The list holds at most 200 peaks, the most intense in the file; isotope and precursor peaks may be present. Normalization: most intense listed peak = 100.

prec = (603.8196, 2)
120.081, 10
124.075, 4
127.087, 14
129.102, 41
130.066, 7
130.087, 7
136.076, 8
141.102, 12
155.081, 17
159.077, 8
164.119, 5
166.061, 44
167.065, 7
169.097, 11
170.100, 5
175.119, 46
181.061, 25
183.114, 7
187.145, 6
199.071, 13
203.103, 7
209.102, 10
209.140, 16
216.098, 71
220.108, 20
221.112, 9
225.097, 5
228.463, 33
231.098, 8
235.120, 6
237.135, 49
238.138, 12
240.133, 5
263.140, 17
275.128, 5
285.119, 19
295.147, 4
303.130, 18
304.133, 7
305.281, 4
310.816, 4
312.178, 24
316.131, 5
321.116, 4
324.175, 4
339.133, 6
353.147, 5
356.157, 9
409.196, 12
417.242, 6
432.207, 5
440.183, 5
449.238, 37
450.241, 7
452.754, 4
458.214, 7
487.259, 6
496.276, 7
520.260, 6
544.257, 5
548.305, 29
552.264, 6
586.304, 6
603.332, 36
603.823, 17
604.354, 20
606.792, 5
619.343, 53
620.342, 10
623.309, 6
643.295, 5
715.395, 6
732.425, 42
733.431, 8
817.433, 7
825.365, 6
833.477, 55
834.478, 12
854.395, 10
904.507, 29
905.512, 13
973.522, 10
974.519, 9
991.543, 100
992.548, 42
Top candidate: SQSATLAVHHR 99%
Elemental formula: C50H83N19O16
Monoisotopic mass: 1205.6265 Da
Precursor mass error: -1.5 ppm
Cleavages seen: 9 of 10
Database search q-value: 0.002
Observed mass: 1205.625 Da
Residues the ladder does not order: S1-Q2
What each peak is:
  159.077 internal-SA
  175.119 y1
  199.071 b2-NH3
  209.140 internal-VH-CO
  216.098 b2
  237.135 internal-VH
  238.138 internal-VH M+1
  285.119 b3-H2O
  303.130 b3
  304.133 b3 M+1
  312.178 y2
  356.157 b4-H2O
  417.242 y7++
  432.207 y3-NH3
  449.238 y3
  450.241 y3 M+1
  496.276 y9++
  548.305 y4
  603.823 precursor++
  619.343 y5
  620.342 y5 M+1
  715.395 y6-NH3
  732.425 y6
  733.431 y6 M+1
  833.477 y7
  834.478 y7 M+1
  904.507 y8
  905.512 y8 M+1
  991.543 y9
  992.548 y9 M+1

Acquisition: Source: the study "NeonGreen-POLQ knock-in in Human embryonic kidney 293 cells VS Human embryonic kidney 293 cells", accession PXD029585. Origin (species): Homo sapiens. Sample conditions: strain: HEK-293T; material: nuclear extract; extract: mNeonGreen-Trap immunoprecipitation. The protein sample was treated with trypsin for digestion. The spectra come from Orbitrap Exploris 480, and fragmentation was by HCD.